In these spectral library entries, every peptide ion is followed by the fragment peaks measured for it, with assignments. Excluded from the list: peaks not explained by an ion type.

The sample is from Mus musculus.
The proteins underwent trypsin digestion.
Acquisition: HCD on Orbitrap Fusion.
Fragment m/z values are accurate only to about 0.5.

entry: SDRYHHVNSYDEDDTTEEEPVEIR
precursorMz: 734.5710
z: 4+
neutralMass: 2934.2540
peaks:
  - {mz: 136.05, i: 14, ann: "imm(Y)"}
  - {mz: 175.02, i: 30, ann: "y1 or a2"}
  - {mz: 288.21, i: 22, ann: "y2"}
  - {mz: 307.11, i: 23, ann: "y5^2"}
  - {mz: 398.99, i: 22, ann: "b6^2"}
  - {mz: 494.30, i: 14, ann: "a4"}
  - {mz: 613.41, i: 100, ann: "y5"}
  - {mz: 614.35, i: 38, ann: "y5+i"}
  - {mz: 752.37, i: 34, ann: "b12^2"}
  - {mz: 809.95, i: 63, ann: "b13^2"}
  - {mz: 867.22, i: 44, ann: "b14^2"}
  - {mz: 871.44, i: 41, ann: "y7"}
  - {mz: 917.97, i: 33, ann: "b15^2"}
  - {mz: 959.60, i: 64, ann: "b16-H2O^2"}
  - {mz: 1000.58, i: 41, ann: "y8"}
  - {mz: 1033.32, i: 26, ann: "b17^2"}
  - {mz: 1097.88, i: 16, ann: "b18^2"}
  - {mz: 1101.49, i: 16, ann: "y9"}
  - {mz: 1102.59, i: 13, ann: "y9+i"}
Assignment confidence: confident, 99%